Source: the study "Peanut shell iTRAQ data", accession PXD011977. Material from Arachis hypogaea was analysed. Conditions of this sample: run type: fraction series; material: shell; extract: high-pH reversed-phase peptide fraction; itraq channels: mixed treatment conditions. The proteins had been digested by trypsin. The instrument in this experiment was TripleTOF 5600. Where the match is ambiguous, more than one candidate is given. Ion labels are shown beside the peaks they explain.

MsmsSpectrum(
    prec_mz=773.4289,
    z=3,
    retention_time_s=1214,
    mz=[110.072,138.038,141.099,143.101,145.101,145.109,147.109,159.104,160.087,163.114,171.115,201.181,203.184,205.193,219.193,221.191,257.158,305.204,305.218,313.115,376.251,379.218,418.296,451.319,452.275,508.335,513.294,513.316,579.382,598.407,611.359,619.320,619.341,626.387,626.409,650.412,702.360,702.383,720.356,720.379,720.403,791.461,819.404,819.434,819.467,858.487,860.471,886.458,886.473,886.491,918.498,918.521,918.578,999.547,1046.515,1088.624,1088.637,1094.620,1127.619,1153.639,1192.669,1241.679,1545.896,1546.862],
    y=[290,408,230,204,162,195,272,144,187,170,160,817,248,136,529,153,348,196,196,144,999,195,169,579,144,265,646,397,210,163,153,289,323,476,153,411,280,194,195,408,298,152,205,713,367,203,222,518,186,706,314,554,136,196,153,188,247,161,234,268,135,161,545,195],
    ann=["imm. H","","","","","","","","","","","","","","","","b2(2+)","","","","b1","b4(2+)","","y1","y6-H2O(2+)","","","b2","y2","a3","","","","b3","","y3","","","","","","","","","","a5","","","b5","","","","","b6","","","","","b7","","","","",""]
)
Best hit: [iTRAQ8plex]-AHIMEIQVNGGTIAQK[iTRAQ8plex] - 70%; alternatively [iTRAQ8plex]-AHLMEIQVNGGTIAQK[iTRAQ8plex] - 30%
The sequence fits with Ile and with Leu.
Observed mass: 2317.265 Da